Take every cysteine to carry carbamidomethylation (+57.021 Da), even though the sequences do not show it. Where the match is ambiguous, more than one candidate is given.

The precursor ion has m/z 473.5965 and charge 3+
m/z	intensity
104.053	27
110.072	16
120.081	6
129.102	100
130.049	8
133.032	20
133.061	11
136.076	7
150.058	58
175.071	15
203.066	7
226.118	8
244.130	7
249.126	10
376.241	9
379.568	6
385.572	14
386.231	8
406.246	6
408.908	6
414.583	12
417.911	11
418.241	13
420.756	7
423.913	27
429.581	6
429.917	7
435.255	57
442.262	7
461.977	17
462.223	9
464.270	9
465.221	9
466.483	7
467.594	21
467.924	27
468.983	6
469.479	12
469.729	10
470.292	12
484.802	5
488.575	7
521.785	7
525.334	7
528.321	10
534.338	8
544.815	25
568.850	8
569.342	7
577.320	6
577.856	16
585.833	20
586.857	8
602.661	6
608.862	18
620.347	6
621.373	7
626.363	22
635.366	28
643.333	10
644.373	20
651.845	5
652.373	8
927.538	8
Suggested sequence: DSKVRNVKDKVM
Match probability: 99%
Other contenders: none close
Monoisotopic mass: 1417.7711 Da
Matched intensity: 42%
Bonds covered: 8 of 11
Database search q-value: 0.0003
Species: Homo sapiens
Precursor neutral mass: 1417.768 Da
Termini: one end was not made by the enzyme
Ions assigned:
104.053	27	Imm-M
110.072	16	none
120.081	6	none
129.102	100	none
130.049	8	none
133.032	20	none
133.061	11	none
136.076	7	none
150.058	58	y1
175.071	15	a2
203.066	7	b2
226.118	8	none
244.130	7	none
249.126	10	y2
376.241	9	none
379.568	6	none
385.572	14	none
386.231	8	none
406.246	6	y10 3+
408.908	6	none
414.583	12	none
417.911	11	none
418.241	13	none
420.756	7	none
423.913	27	none
429.581	6	none
429.917	7	none
435.255	57	y11 3+
442.262	7	none
461.977	17	none
462.223	9	none
464.270	9	b8 2+
465.221	9	none
466.483	7	none
467.594	21	precursor-H2O 3+
467.924	27	precursor-NH3 3+
468.983	6	none
469.479	12	none
469.729	10	none
470.292	12	none
484.802	5	none
488.575	7	none
521.785	7	b9 2+
525.334	7	none
528.321	10	none
534.338	8	none
544.815	25	y9 2+
568.850	8	none
569.342	7	none
577.320	6	b10-NH3 2+
577.856	16	none
585.833	20	b10 2+
586.857	8	none
602.661	6	none
608.862	18	y10 2+
620.347	6	y5
621.373	7	none
626.363	22	b11-H2O 2+
635.366	28	b11 2+
643.333	10	none
644.373	20	none
651.845	5	none
652.373	8	y11 2+
927.538	8	b8

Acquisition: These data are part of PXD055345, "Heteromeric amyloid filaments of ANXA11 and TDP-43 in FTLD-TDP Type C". Sample source (organism): Homo sapiens. Conditions of this sample: material: prefrontal cortex, sarkosyl-insoluble filament extract; clinical group: FTLD-TDP type C; extract: sarkosyl-insoluble, chymotrypsin digest; fraction: 3. The digestion used chymotrypsin. Mass spectrometer Q Exactive Plus, fragmentation HCD.